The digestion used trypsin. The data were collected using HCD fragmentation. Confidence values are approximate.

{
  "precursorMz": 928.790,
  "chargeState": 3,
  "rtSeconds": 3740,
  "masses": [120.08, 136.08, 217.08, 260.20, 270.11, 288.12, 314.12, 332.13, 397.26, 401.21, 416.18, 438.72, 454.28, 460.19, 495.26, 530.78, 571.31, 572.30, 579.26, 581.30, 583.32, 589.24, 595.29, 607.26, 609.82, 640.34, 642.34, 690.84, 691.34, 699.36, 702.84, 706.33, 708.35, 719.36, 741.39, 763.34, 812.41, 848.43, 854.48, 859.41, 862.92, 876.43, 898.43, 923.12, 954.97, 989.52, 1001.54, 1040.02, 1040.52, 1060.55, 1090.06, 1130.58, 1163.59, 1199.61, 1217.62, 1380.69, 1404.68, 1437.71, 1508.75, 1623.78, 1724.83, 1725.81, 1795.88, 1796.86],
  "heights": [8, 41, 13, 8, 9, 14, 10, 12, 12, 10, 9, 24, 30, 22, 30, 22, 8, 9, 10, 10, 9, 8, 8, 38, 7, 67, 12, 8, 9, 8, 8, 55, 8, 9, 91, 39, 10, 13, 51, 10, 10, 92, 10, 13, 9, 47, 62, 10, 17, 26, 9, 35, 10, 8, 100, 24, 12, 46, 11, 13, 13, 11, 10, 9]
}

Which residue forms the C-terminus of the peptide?
K, lysine.

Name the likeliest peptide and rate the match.
1. PSM[Oxidation]QFVGLLATDAGYSEFLTGEGHLK [0.99]

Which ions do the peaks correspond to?
* 120.08 = imm(F)
* 136.08 = imm(Y)
* 217.08 = int TD
* 260.20 = y2
* 270.11 = int ATD-H2O
* 288.12 = int ATD
* 314.12 = b3-H2O
* 332.13 = b3
* 397.26 = y3
* 401.21 = int LATD
* 454.28 = y4
* 460.19 = b4
* 583.32 = y5
* 589.24 = b5-H2O
* 607.26 = b5
* 640.34 = y6
* 690.84 = y12++
* 691.34 = y12++ isotope
* 706.33 = b6
* 719.36 = y13++
* 741.39 = y7
* 763.34 = b7
* 848.43 = a8
* 854.48 = y8
* 859.41 = b8-NH3
* 862.92 = y16++
* 876.43 = b8
* 898.43 = y17++
* 923.12 = precursor-NH3+++
* 954.97 = y18++
* 989.52 = b9
* 1001.54 = y9
* 1040.02 = y20++
* 1040.52 = y20++ isotope
* 1060.55 = b10
* 1130.58 = y10
* 1199.61 = y11-H2O
* 1217.62 = y11
* 1380.69 = y12
* 1404.68 = b14
* 1437.71 = y13
* 1508.75 = y14
* 1623.78 = y15
* 1724.83 = y16

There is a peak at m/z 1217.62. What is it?
Assignment for m/z 1217.62: y11, i.e. the last 11 residues (SEFLTGEGHLK), charge 1+.

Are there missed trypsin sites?
Missed cleavages: none.